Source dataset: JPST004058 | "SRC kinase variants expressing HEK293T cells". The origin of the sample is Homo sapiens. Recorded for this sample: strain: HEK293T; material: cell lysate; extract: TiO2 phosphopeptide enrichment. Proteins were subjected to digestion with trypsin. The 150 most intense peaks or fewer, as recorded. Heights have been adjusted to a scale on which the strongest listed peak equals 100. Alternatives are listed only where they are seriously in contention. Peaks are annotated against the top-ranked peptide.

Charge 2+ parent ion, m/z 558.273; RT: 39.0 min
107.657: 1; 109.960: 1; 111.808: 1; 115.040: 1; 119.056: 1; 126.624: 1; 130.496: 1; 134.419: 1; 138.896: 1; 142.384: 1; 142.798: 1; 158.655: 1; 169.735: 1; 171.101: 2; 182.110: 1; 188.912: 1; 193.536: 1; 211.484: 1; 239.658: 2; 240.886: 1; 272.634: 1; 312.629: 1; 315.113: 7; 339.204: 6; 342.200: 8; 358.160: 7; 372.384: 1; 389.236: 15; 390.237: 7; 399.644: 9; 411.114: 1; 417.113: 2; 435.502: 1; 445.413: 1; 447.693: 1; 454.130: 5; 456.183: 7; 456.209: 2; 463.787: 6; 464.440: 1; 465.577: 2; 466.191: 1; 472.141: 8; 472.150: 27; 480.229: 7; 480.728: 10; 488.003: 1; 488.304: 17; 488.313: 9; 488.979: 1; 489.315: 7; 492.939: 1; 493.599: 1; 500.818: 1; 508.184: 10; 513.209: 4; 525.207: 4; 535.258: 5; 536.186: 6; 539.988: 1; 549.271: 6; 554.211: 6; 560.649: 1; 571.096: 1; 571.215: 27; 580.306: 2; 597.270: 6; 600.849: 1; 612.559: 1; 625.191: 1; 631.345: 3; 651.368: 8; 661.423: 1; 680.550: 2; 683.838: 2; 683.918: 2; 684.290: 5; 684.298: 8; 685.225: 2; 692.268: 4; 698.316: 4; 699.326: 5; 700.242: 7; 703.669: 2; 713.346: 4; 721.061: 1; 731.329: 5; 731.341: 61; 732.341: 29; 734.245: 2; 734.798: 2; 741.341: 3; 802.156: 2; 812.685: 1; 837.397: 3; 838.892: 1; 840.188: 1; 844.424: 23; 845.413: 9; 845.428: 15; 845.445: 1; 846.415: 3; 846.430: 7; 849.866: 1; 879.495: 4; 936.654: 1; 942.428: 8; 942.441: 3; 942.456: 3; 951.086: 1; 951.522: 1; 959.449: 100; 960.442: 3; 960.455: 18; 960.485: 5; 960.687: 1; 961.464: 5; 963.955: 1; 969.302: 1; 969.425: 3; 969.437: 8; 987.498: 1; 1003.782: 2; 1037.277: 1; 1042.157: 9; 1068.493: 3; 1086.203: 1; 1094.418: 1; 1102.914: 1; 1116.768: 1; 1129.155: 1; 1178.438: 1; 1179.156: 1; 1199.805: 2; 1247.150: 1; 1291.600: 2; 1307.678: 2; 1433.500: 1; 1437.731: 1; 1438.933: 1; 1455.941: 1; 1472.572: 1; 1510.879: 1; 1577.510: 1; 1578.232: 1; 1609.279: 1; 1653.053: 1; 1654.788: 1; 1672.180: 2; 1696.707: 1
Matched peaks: 389.24 -> y(3) +LEK | 488.30 -> y(4) +V | 731.34 -> y(5) +Y[Phospho] | 844.42 -> y(6) +L | 959.45 -> y(7) +D | 480.23 -> y(7)++ | 969.44 -> b(8) | 942.43 -> y(7)-NH3 | 549.27 -> p-H2O++ | 472.15 -> DLY[Phospho] internal | 571.22 -> VDLY[Phospho] internal | 390.24 -> y(3) isotope | 732.34 -> y(5) isotope | 845.43 -> y(6) isotope | 846.43 -> y(6) 2nd isotope | 960.46 -> y(7) isotope | 961.46 -> y(7) 2nd isotope
Likeliest peptide: GVDLY[Phospho]VLEK - very strong, 99%
Modifications: phosphorylation on Y5 | Chemical formula: C48H79N10O18P | Calculated monoisotopic mass: 1114.5311 Da | Matched intensity: 52% | Bonds covered: 6 of 8 | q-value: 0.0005 | Protein: EKC/KEOPS complex subunit TP53RK (TP53RK, Q96S44) | Measured neutral mass: 1114.531 Da